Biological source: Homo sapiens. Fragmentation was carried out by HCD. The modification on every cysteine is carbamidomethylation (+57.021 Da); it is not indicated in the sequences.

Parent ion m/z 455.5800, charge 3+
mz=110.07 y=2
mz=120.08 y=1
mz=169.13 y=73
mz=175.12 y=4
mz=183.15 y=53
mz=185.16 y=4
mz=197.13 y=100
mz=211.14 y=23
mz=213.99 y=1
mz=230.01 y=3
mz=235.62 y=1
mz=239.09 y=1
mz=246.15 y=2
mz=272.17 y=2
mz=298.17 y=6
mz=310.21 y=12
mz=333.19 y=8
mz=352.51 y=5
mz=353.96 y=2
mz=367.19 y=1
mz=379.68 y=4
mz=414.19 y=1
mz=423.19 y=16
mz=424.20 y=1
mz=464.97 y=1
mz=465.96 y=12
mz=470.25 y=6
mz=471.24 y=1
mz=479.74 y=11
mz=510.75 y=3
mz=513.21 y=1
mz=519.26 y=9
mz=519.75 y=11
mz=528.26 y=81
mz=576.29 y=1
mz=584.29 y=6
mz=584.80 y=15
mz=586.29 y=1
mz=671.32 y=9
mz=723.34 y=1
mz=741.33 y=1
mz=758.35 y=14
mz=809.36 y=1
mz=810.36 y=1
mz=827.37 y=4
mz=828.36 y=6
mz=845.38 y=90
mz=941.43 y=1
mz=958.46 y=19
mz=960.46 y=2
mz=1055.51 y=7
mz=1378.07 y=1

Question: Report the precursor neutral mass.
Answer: 1363.718 Da, from (m/z − 1.00728) × 3.

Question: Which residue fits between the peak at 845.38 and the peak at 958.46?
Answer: Between the peaks lies a gap of 113.08, matching leucine or isoleucine (L/I), for which the residue mass is 113.08.

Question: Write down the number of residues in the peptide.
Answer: Peptide length = 13 residues.

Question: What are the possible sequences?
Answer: PVIPISSSNHSAR
Chance of being right: 99%
Could also be: -

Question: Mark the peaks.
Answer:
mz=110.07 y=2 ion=imm(H)
mz=120.08 y=1 ion=?
mz=169.13 y=73 ion=a2
mz=175.12 y=4 ion=y1
mz=183.15 y=53 ion=int(IP-CO)
mz=185.16 y=4 ion=?
mz=197.13 y=100 ion=b2
mz=211.14 y=23 ion=int(IP)
mz=213.99 y=1 ion=?
mz=230.01 y=3 ion=?
mz=235.62 y=1 ion=y4++
mz=239.09 y=1 ion=?
mz=246.15 y=2 ion=y2
mz=272.17 y=2 ion=?
mz=298.17 y=6 ion=int(PIS)
mz=310.21 y=12 ion=b3
mz=333.19 y=8 ion=y3
mz=352.51 y=5 ion=y10+++
mz=353.96 y=2 ion=?
mz=367.19 y=1 ion=?
mz=379.68 y=4 ion=y7++
mz=414.19 y=1 ion=y8-H2O++
mz=423.19 y=16 ion=y8++
mz=424.20 y=1 ion=?
mz=464.97 y=1 ion=?
mz=465.96 y=12 ion=?
mz=470.25 y=6 ion=y4
mz=471.24 y=1 ion=?
mz=479.74 y=11 ion=y9++
mz=510.75 y=3 ion=?
mz=513.21 y=1 ion=?
mz=519.26 y=9 ion=y10-H2O++
mz=519.75 y=11 ion=y10-NH3++
mz=528.26 y=81 ion=y10++
mz=576.29 y=1 ion=y11-NH3++
mz=584.29 y=6 ion=y5
mz=584.80 y=15 ion=y11++
mz=586.29 y=1 ion=?
mz=671.32 y=9 ion=y6
mz=723.34 y=1 ion=?
mz=741.33 y=1 ion=?
mz=758.35 y=14 ion=y7
mz=809.36 y=1 ion=?
mz=810.36 y=1 ion=?
mz=827.37 y=4 ion=y8-H2O
mz=828.36 y=6 ion=y8-NH3
mz=845.38 y=90 ion=y8
mz=941.43 y=1 ion=y9-NH3
mz=958.46 y=19 ion=y9
mz=960.46 y=2 ion=?
mz=1055.51 y=7 ion=y10
mz=1378.07 y=1 ion=?